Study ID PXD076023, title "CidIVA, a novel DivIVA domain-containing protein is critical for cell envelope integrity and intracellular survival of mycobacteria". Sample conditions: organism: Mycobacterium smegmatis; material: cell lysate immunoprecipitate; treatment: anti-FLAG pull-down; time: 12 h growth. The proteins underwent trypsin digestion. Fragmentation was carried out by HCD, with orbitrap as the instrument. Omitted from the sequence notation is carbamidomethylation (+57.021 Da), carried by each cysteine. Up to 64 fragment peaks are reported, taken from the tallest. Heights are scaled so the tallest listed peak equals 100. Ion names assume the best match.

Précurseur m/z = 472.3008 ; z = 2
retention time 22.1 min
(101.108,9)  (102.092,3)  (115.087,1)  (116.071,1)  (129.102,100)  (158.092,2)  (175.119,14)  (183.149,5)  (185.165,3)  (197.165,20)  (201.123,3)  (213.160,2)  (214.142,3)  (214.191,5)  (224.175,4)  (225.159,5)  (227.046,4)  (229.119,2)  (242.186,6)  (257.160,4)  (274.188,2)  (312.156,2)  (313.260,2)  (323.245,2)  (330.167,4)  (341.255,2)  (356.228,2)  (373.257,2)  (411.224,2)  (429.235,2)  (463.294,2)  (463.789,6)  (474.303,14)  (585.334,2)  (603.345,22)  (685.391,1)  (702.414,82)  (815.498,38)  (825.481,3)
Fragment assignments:
101.11: a1
158.09: y1-NH3
175.12: y1
185.17: internal-IV-CO
201.12: internal-TV
213.16: internal-IV
214.19: a2
224.18: b2-H2O
225.16: b2-NH3
229.12: internal-VE
242.19: b2
257.16: y2-NH3
274.19: y2
312.16: internal-VET-H2O
313.26: a3
323.25: b3-H2O
330.17: internal-VET
341.26: b3
356.23: y3-NH3
373.26: y3
429.24: internal-VETV
463.29: p-H2O^2
463.79: p-NH3^2
474.30: y4
585.33: y5-H2O
603.35: y5
685.39: y6-NH3
702.41: y6
815.50: y7
Candidate sequences:
  KIVETVVR, probability 85%
  KLVETVVR, probability 10%
Mass alone cannot separate the I and L versions.
Modified residues: none | Monoisotopic mass: 942.5862 Da | Precursor mass error: +0.9 ppm | Cleavages seen: 7 of 7 | Measured neutral mass: 942.587 Da | Order not shown by the fragments: none